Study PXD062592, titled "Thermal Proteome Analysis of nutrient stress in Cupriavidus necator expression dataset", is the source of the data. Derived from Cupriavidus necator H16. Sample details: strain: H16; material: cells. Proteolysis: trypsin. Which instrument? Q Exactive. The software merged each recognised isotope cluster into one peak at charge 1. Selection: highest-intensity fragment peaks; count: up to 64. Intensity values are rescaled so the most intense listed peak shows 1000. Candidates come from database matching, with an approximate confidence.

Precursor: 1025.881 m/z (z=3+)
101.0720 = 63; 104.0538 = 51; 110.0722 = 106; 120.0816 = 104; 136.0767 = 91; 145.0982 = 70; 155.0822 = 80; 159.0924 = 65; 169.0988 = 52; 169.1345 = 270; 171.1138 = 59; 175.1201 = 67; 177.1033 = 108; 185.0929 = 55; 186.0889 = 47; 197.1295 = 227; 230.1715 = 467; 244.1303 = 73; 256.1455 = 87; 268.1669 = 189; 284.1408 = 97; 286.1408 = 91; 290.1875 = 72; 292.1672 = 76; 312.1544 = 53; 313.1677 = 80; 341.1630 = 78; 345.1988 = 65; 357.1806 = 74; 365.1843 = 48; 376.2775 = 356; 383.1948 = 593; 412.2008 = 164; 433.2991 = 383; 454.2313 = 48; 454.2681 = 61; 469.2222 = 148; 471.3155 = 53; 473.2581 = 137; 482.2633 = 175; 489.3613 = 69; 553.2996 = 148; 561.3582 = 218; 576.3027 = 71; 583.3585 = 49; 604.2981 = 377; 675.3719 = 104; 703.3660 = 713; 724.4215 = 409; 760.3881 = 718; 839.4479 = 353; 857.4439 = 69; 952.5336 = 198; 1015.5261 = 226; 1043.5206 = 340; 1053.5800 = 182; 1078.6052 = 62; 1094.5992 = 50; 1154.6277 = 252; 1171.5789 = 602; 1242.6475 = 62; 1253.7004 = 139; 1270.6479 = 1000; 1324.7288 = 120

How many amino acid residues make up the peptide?
24 residues in total.

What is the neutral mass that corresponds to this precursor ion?
3074.621 Da = 3 × (m/z − 1.00728).

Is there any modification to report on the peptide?
Yes. The peptide carries the following: a TMT 6/10/11-plex tag on the N-terminus and a TMT 6/10/11-plex tag on K24.

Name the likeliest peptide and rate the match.
[TMT6plex]-DQMVGPWQVPVADVAVTTLDYQGK[TMT6plex]
Probability correct: 99%

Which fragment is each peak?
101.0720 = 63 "immonium Q"; 104.0538 = 51 "immonium M"; 110.0722 = 106 "?"; 120.0816 = 104 "?"; 136.0767 = 91 "immonium Y"; 145.0982 = 70 "?"; 155.0822 = 80 "internal GP"; 159.0924 = 65 "immonium W"; 169.0988 = 52 "?"; 169.1345 = 270 "internal VP-CO"; 171.1138 = 59 "internal VA"; 175.1201 = 67 "?"; 177.1033 = 108 "?"; 185.0929 = 55 "?"; 186.0889 = 47 "internal QG"; 197.1295 = 227 "internal VP"; 230.1715 = 467 "intact tag"; 244.1303 = 73 "?"; 256.1455 = 87 "internal PW-CO"; 268.1669 = 189 "internal PVA"; 284.1408 = 97 "internal PW"; 286.1408 = 91 "internal VAD"; 290.1875 = 72 "?"; 292.1672 = 76 "?"; 312.1544 = 53 "?"; 313.1677 = 80 "?"; 341.1630 = 78 "internal GPW"; 345.1988 = 65 "b1"; 357.1806 = 74 "internal ADVA"; 365.1843 = 48 "?"; 376.2775 = 356 "y1"; 383.1948 = 593 "internal PVAD"; 412.2008 = 164 "internal PWQ"; 433.2991 = 383 "y2"; 454.2313 = 48 "?"; 454.2681 = 61 "?"; 469.2222 = 148 "internal GPWQ"; 471.3155 = 53 "?"; 473.2581 = 137 "b2"; 482.2633 = 175 "internal PVADV"; 489.3613 = 69 "?"; 553.2996 = 148 "internal PVADVA"; 561.3582 = 218 "y3"; 576.3027 = 71 "a3"; 583.3585 = 49 "?"; 604.2981 = 377 "b3"; 675.3719 = 104 "a4"; 703.3660 = 713 "b4"; 724.4215 = 409 "y4"; 760.3881 = 718 "b5"; 839.4479 = 353 "y5"; 857.4439 = 69 "b6"; 952.5336 = 198 "y6"; 1015.5261 = 226 "a7"; 1043.5206 = 340 "b7"; 1053.5800 = 182 "y7"; 1078.6052 = 62 "?"; 1094.5992 = 50 "?"; 1154.6277 = 252 "y8"; 1171.5789 = 602 "b8"; 1242.6475 = 62 "a9"; 1253.7004 = 139 "y9"; 1270.6479 = 1000 "b9"; 1324.7288 = 120 "y10"

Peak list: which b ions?
b1, b2, b3, b4, b5, b6, b7, b8 and b9.

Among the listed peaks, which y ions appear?
y1, y2, y3, y4, y5, y6, y7, y8, y9 and y10.

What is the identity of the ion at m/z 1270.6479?
m/z 1270.6479 is b9: the first 9 residues (DQMVGPWQV), charge 1+.

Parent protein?
Phosphoribosylformylglycinamidine synthase (purL, Q0KBH8), residues 694 to 717.